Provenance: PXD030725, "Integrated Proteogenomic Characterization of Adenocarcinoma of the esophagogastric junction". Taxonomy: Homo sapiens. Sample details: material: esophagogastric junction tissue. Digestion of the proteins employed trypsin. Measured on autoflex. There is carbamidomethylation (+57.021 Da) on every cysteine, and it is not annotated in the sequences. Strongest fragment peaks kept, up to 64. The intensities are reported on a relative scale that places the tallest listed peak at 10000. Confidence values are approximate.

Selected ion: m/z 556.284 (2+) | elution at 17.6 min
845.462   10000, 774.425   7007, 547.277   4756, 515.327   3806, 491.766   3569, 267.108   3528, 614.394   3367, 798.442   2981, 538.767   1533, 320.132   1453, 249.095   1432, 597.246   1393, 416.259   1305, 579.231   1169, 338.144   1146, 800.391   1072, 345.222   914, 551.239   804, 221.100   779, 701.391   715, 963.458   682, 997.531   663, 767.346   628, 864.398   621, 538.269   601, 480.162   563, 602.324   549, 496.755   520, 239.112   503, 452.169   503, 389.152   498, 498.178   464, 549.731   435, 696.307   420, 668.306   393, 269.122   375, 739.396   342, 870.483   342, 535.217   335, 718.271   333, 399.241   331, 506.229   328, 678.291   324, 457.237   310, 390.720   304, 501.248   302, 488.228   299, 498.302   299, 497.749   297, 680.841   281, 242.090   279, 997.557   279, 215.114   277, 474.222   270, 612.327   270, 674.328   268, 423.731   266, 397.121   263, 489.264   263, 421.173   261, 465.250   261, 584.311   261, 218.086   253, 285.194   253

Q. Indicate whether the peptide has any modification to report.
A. Negative.

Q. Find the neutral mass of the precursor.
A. 1110.553 Da, from (m/z − 1.00728) × 2.

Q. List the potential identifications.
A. EHACVVAGLR (99%)

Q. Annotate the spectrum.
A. 239.11 [a2+], 249.10 [b2-H2O+], 267.11 [b2+], 320.13 [b3-H2O+], 338.14 [b3+], 345.22 [y3+], 416.26 [y4+], 480.16 [b4-H2O+], 491.77 [y9++], 498.18 [b4+], 498.30 [y5-NH3+], 515.33 [y5+], 547.28 [prec-H2O++], 579.23 [b5-H2O+], 597.25 [b5+], 614.39 [y6+], 696.31 [b6+], 767.35 [b7+], 774.43 [y7+], 845.46 [y8+]

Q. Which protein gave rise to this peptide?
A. Prostamide/prostaglandin F synthase (PRXL2B, Q8TBF2), residues 31 to 40.